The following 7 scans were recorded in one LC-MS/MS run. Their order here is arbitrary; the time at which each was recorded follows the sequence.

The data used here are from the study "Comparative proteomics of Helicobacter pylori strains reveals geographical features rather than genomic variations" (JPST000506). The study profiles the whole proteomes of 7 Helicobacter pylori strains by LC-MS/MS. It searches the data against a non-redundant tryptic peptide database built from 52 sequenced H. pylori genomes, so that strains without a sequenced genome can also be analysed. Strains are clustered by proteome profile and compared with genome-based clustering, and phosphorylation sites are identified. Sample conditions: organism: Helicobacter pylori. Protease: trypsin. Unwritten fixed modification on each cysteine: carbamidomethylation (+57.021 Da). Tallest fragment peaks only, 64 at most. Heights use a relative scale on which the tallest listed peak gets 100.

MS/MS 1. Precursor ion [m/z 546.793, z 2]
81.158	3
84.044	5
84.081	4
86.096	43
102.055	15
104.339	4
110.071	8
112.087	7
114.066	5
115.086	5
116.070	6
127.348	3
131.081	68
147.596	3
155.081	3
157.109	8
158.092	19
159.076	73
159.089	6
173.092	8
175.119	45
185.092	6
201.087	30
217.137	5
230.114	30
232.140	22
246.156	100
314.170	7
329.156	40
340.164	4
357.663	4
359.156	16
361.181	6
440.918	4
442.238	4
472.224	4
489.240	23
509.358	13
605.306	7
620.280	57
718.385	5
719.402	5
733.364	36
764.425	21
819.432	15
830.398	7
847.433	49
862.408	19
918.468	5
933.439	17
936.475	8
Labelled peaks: y(1) +R at 175.119 | y(2) +A at 246.156 | y(6) at 764.425 | y(8) +GD at 936.475 | b(3) +RGD at 329.156 | b(4) +L at 442.238 | b(5) +Y at 605.306 | b(6) +L at 718.385 | b(7) +E at 847.433 | b(8) +A at 918.468 | y(1)-H2O at 157.109 | y(1)-NH3 at 158.092 | b(7)-NH3 at 830.398 | a(7) at 819.432 | int(LEA) at 314.170 | Imm-E-H2O at 84.044 | Imm-L/I at 86.096 | Imm-E at 102.055 | Imm-R-NH3 at 112.087
Suggested sequence: RGDLYLEAR
Confidence: 0.99
Likely also present: SAAELMQEGR (2+, m/z 546.26): b(2) at 159.076 | b(3) at 230.114 | y(2) at 232.140 | b(4) at 359.156 | y(3) at 361.181 | y(4) at 489.240 | y(5) at 620.280 | y(6) at 733.364 | y(7) at 862.408 | y(8) at 933.439
RT (min): 58.3

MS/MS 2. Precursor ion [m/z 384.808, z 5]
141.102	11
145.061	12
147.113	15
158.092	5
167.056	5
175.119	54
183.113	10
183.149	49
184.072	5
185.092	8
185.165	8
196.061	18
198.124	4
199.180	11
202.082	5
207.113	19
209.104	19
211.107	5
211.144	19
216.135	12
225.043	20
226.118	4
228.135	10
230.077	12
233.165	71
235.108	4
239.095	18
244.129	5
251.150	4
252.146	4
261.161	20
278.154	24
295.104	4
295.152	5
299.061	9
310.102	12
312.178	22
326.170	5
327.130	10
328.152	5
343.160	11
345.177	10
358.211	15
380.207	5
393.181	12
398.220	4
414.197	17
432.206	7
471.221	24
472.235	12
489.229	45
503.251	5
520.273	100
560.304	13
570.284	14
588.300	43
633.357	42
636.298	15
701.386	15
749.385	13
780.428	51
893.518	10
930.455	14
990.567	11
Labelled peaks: y(1) +R at 175.119 | y(2) +H at 312.178 | y(4) +HA at 520.273 | y(5) +I at 633.357 | y(6) +F at 780.428 | y(7) +I at 893.518 | y(8) +P at 990.567 | b(2) +KS at 216.135 | b(3) +E at 345.177 | b(4) +S at 432.206 | b(5) +G at 489.229 | b(6) +V at 588.300 | b(7) +I at 701.386 | b(9) +ND at 930.455 | y(1)-NH3 at 158.092 | y(2)-NH3 at 295.152 | y(4)-NH3 at 503.251 | b(2)-H2O at 198.124 | b(3)-NH3 at 328.152 | b(4)-H2O at 414.197 | b(5)-H2O at 471.221 | b(6)-H2O at 570.284 | a(6) at 560.304 | int(SG) at 145.061 | int(PI-CO) at 183.149 | int(ND-CO) at 202.082 | int(HA) at 209.104 | int(PI) at 211.144 | int(SGV-H2O) at 226.118 | int(IN) at 228.135 | int(ND) at 230.077 | int(IF-CO) at 233.165 | int(SGV) at 244.129 | int(IH) at 251.150 | int(IF) at 261.161 | int(DPI) at 326.170 | int(NDP) at 327.130 | int(IND) at 343.160 | int(PIF) at 358.211 | int(FIH) at 398.220
Suggested sequence: KSESGVINDPIFIHAHR
Confidence: 0.99
RT (min): 112.3

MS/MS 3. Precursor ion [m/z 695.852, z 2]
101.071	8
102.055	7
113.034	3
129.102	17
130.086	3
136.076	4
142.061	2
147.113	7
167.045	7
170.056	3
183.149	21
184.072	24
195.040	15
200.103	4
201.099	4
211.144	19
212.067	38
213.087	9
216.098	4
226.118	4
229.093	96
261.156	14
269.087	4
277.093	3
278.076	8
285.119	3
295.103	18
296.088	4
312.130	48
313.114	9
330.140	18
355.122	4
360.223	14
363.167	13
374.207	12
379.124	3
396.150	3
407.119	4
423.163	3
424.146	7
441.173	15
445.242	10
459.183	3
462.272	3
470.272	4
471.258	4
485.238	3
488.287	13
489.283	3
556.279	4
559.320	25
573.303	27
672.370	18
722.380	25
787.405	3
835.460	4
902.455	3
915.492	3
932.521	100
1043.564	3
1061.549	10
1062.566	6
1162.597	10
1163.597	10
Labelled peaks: y(1) +K at 147.113 | y(2) +N at 261.156 | y(3) +V at 360.223 | y(4) +Q at 488.287 | y(5) +A at 559.320 | y(6) +Y at 722.380 | y(7) +I at 835.460 | y(8) +P at 932.521 | y(9) +E at 1061.549 | y(10) +T at 1162.597 | b(2) +NN at 229.093 | b(3) +T at 330.140 | b(4) +E at 459.183 | y(1)-H2O at 129.102 | y(1)-NH3 at 130.086 | y(4)-H2O at 470.272 | y(4)-NH3 at 471.258 | y(8)-NH3 at 915.492 | y(9)-H2O at 1043.564 | y(10)-NH3(2+) at 573.303 | b(2)-NH3 at 212.067 | b(3)-H2O at 312.130 | b(3)-NH3 at 313.114 | b(4)-H2O at 441.173 | a(2) at 201.099 | int(PI-CO) at 183.149 | int(AQ) at 200.103 | int(PI) at 211.144 | int(NT) at 216.098 | int(YAQ) at 363.167 | int(PIY) at 374.207 | int(PIYA) at 445.242 | int(PIYAQV) at 672.370 | Imm-Q at 101.071 | Imm-E at 102.055 | Imm-Y at 136.076 | y(10) isotope at 1163.597
Suggested sequence: NNTEPIYAQVNK
Confidence: 0.99
RT (min): 76.7

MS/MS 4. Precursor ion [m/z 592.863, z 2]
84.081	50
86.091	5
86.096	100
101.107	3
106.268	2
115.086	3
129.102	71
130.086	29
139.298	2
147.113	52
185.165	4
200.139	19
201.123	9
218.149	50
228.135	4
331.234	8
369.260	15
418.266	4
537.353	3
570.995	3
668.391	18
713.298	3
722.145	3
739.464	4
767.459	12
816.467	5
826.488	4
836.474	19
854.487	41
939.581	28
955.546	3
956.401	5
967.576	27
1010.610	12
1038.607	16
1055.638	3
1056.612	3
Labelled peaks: y(1) +K at 147.113 | y(2) +A at 218.149 | y(3) +I at 331.234 | y(4) +S at 418.266 | y(8) at 816.467 | b(3) +VLR at 369.260 | b(5) +PA at 537.353 | b(6) +M at 668.391 | b(7) +V at 767.459 | b(8) +S at 854.487 | b(9) +I at 967.576 | b(10) +A at 1038.607 | y(1)-H2O at 129.102 | y(1)-NH3 at 130.086 | y(2)-H2O at 200.139 | y(2)-NH3 at 201.123 | y(9)-NH3 at 955.546 | b(8)-H2O at 836.474 | a(2) at 185.165 | a(7) at 739.464 | a(9) at 939.581 | a(10) at 1010.610 | Imm-K-NH3 at 84.081 | Imm-L/I at 86.096 | Imm-K at 101.107
Suggested sequence: VLRPAMVSIAK
Confidence: 0.99
RT (min): 93.9

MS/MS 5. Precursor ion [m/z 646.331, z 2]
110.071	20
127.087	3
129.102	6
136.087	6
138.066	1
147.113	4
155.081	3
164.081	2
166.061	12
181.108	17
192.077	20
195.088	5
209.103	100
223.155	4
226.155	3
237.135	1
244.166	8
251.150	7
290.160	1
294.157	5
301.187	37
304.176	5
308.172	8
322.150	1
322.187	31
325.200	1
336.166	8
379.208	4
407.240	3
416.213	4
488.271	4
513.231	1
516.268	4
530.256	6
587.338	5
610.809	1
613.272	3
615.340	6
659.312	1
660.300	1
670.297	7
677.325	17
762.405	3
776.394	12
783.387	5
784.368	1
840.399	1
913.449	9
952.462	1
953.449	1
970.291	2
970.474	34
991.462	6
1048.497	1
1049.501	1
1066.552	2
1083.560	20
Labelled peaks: y(1) +K at 147.113 | y(2) +P at 244.166 | y(3) +G at 301.187 | y(4) +D at 416.213 | y(5) +N at 530.256 | y(6) +F at 677.325 | y(7) +V at 776.394 | y(8) +H at 913.449 | y(9) +G at 970.474 | y(10) +L at 1083.560 | y(11)(2+) +H at 610.809 | b(2) +AH at 209.103 | b(3) +L at 322.187 | b(4) +G at 379.208 | b(5) +H at 516.268 | b(6) +V at 615.340 | b(6)(2+) at 308.172 | b(7) +F at 762.405 | b(10) +NDG at 1048.497 | y(1)-H2O at 129.102 | y(2)-H2O at 226.155 | y(5)-NH3 at 513.231 | y(6)-H2O at 659.312 | y(6)-NH3 at 660.300 | y(9)-H2O at 952.462 | y(9)-NH3 at 953.449 | b(3)-H2O at 304.176 | a(2) at 181.108 | a(5) at 488.271 | a(6) at 587.338 | int(GP-CO) at 127.087 | int(GP) at 155.081 | int(GH) at 195.088 | int(HL-CO) at 223.155 | int(HV) at 237.135 | int(HL) at 251.150 | int(GHV) at 294.157 | int(LGHV) at 407.240 | Imm-H at 110.071
Suggested sequence: AHLGHVFNDGPK
Confidence: 0.99
RT (min): 24.2

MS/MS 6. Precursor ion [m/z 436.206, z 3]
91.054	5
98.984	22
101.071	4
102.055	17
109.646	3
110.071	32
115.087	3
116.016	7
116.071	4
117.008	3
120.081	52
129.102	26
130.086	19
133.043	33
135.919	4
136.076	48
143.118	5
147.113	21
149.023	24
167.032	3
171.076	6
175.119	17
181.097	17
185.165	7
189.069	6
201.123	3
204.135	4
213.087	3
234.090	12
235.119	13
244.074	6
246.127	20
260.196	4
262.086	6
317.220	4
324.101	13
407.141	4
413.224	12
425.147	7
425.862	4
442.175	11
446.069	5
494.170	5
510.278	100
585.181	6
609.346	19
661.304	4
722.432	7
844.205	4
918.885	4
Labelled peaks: y(1) +R at 175.119 | y(3) +HT at 413.224 | y(4) +P at 510.278 | y(5) +V at 609.346 | y(6) +I at 722.432 | b(2) +CT at 262.086 | b(3) +Y at 425.147 | b(4) +C at 585.181 | b(2)-H2O at 244.074 | b(3)-H2O at 407.141 | a(1) at 133.043 | a(2) at 234.090 | int(PH) at 235.119 | int(YC) at 324.101 | Imm-H at 110.071 | Imm-Y at 136.076
Suggested sequence: CTYCIVPHTR
Confidence: 0.99
RT (min): 69.6

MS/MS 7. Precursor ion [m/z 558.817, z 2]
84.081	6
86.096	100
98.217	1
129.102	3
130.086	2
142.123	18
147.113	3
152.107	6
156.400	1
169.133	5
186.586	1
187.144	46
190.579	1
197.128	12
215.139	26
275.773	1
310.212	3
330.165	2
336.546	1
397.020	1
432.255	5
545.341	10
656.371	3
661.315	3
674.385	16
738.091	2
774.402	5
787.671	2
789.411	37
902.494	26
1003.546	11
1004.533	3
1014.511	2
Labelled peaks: y(1) +K at 147.113 | y(3) +RE at 432.255 | y(4) +I at 545.341 | y(5) +E at 674.385 | y(6) +D at 789.411 | y(7) +L at 902.494 | y(8) +T at 1003.546 | b(2) +LT at 215.139 | y(1)-H2O at 129.102 | y(1)-NH3 at 130.086 | y(5)-H2O at 656.371 | b(2)-H2O at 197.128 | b(3)-H2O at 310.212 | a(2) at 187.144 | int(TLD) at 330.165 | Imm-K-NH3 at 84.081 | Imm-L/I at 86.096
Suggested sequence: LTLDEIREK
Confidence: 0.99
RT (min): 104.6